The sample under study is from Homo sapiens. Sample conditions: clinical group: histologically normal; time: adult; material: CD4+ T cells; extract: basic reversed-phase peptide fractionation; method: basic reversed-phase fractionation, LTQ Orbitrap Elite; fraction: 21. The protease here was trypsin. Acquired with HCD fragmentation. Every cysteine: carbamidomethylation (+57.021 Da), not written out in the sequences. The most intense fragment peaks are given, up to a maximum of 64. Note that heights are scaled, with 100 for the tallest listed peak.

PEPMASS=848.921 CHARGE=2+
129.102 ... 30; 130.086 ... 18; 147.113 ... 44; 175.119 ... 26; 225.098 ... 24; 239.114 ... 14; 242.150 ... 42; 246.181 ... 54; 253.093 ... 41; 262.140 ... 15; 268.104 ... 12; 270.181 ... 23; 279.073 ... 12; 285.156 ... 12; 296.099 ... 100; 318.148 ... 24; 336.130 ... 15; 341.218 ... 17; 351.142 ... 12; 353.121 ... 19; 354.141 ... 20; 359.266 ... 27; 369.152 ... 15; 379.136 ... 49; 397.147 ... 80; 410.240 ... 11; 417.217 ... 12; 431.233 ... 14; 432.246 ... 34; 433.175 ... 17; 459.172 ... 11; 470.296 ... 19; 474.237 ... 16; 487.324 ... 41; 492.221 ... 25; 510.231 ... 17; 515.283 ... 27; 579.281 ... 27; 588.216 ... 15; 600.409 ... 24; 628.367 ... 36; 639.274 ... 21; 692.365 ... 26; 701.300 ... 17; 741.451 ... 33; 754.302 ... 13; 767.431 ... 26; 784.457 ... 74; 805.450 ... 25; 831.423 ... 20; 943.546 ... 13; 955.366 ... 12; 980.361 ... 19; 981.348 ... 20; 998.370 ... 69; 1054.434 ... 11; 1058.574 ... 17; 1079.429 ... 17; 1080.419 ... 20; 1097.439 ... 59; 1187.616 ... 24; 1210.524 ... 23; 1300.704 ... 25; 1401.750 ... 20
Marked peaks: y1 +K 147.113, y2 +V 246.181, y3 +I 359.266, y4 +Q 487.324, y5 +I 600.409, y8 +EDV 943.546, y9 +D 1058.574, y10 +E 1187.616, y11 +L 1300.704, y12 +T 1401.750, b2 +[Carbamyl]-DH 296.099, b3 +T 397.147, b4 +L 510.231, b5 +E 639.274, b6 +D 754.302, b8 +ED 998.370, b9 +V 1097.439, b10 +I 1210.524, y1-H2O 129.102, y1-NH3 130.086, y4-NH3 470.296, b3-H2O 379.136, b4-H2O 492.221, b8-H2O 980.361, b9-H2O 1079.429, a2 268.104, a3 369.152, internal HT 239.114, internal IQ 242.150, internal VIQ 341.218, internal DEDV 459.172
Peptide call: [Carbamyl]-DHTLEDEDVIQIVK (0.99)
Modifications: carbamylation on the N-terminus; Monoisotopic mass: 1695.8315 Da; Intensity explained: 57%; Bonds covered: 11 of 13; Measured neutral mass: 1695.827 Da; Order not fixed by the main ion series: D1-H2, E7-D8